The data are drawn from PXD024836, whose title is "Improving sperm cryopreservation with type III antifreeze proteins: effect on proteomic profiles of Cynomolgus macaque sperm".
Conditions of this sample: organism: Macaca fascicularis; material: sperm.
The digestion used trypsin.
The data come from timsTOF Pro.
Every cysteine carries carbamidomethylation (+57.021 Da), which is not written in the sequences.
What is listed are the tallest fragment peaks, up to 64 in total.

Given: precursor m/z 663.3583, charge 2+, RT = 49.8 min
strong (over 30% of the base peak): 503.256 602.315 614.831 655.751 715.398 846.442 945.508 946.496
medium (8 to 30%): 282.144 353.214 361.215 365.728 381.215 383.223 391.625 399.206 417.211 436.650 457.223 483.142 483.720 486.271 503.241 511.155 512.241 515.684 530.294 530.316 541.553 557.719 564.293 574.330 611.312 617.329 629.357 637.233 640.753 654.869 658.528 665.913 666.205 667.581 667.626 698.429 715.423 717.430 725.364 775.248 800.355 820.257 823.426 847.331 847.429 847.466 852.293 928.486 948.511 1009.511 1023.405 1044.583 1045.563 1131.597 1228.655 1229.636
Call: PPSVVMLVGSSPR (prob. 99%)
Modifications: none
Chemical formula: C58H100N16O17S
Precursor error: -11.5 ppm
Backbone bonds with an ion: 8 of 12
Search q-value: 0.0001
Stretches of unproven order: G9-R13
Fragment annotation: 282.144 -> b3 | 353.214 -> a4 | 381.215 -> b4 | 383.223 -> int. PSVV | 417.211 -> int. SVVM | 503.256 -> y5 | 602.315 -> y6 | 611.312 -> b6 | 614.831 -> y12^2+ | 715.398 -> y7 | 846.442 -> y8 | 928.486 -> y9-NH3 | 945.508 -> y9 | 1044.583 -> y10 | 1131.597 -> y11 | 1228.655 -> y12